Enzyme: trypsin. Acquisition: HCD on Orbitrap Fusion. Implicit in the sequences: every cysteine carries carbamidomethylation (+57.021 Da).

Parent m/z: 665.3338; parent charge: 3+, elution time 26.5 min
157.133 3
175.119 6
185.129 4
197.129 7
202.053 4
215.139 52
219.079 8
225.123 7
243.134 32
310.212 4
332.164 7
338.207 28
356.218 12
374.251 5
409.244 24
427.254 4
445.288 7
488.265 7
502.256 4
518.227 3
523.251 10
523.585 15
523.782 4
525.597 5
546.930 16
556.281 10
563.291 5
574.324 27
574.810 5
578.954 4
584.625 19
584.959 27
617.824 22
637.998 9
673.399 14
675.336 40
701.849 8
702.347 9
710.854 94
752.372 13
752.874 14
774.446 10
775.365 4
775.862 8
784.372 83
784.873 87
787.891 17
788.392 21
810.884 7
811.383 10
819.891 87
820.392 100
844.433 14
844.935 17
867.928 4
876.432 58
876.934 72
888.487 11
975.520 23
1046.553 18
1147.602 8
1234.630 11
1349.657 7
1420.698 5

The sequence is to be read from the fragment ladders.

For precursor m/z 665.3338 and charge 3+: neutral mass 1992.980 Da.

Here is the y series, read from the C-terminus and starting from water plus a proton (19.018):
y1 175.119: +156.101 = R
y3 374.251: +199.132 = possibly A + K
y4 445.288: +71.037 = A
y6 673.399: +228.111 = possibly D + L/I, or E + V, or M + P
y7 774.446: +101.047 = T
y8 888.487: +114.041 = N
y9 975.520: +87.033 = S
y10 1046.553: +71.033 = A
y11 1147.602: +101.049 = T
y12 1234.630: +87.028 = S
y13 1349.657: +115.027 = D
y14 1420.698: +71.041 = A
Last y ion to whole peptide (MH+): 573.29 = a gap, not read here

From a start of one proton (1.007), the b ions read from the N-terminal end:
b2 243.134: +242.127 = possibly E + L/I, or K + N
b3 356.218: +113.084 = L/I
b4 427.254: +71.036 = A

b 427.254 plus y 1420.698 differs from the neutral mass plus two protons by 147.04 = M(+15.99)

So far the sequence reads [242.127 Da]LAM[+15.9949]ADSTASNT[228.111 Da]A[199.132 Da]R, with masses in place of the unread parts. L is written for L/I.

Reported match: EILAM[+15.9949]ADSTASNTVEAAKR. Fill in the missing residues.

EI weighs 242.127, for the gap of 242.127.
VE weighs 228.111, for the gap of 228.111.
AK weighs 199.132, for the gap of 199.132.
Calculated mass 1992.979 Da; observed 1992.980 Da.

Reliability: 99%
Explained peaks: 820.392 = y16++ isotope; 710.854 = y14++; 784.873 = y15++ isotope; 819.891 = y16++; 784.372 = y15++; 876.934 = y17++ isotope; 876.432 = y17++; 215.139 = a2; 675.336 = y13++; 243.134 = b2; 338.207 = b3-H2O; 584.959 = y17+++ isotope; 409.244 = b4-H2O; 975.520 = y9; 617.824 = y12++; 788.392 = y16-CH4SO++ isotope; 584.625 = y17+++; 1046.553 = y10; 787.891 = y16-CH4SO++; 844.935 = y17-CH4SO++ isotope; 546.930 = y16+++; 673.399 = y6; 752.874 = y15-CH4SO++ isotope; 844.433 = y17-CH4SO++; 752.372 = y15-CH4SO++; 356.218 = b3; 888.487 = y8; 1234.630 = y12; 556.281 = b5-H2O; 774.446 = y7; 811.383 = y16-NH3++; 702.347 = y14-NH3++; 775.862 = y15-NH3++; 701.849 = y14-H2O++; 1147.602 = y11; 219.079 = AM[+15.9949] internal; 810.884 = y16-H2O++; 1349.657 = y13; 225.123 = b2-H2O; 332.164 = LAM[+15.9949] internal; 488.265 = y9++; 445.288 = y4; 175.119 = y1; 1420.698 = y14; 374.251 = y3; 523.782 = y10++; 185.129 = LA internal; 427.254 = b4; 775.365 = y15-H2O++; 157.133 = LA-CO internal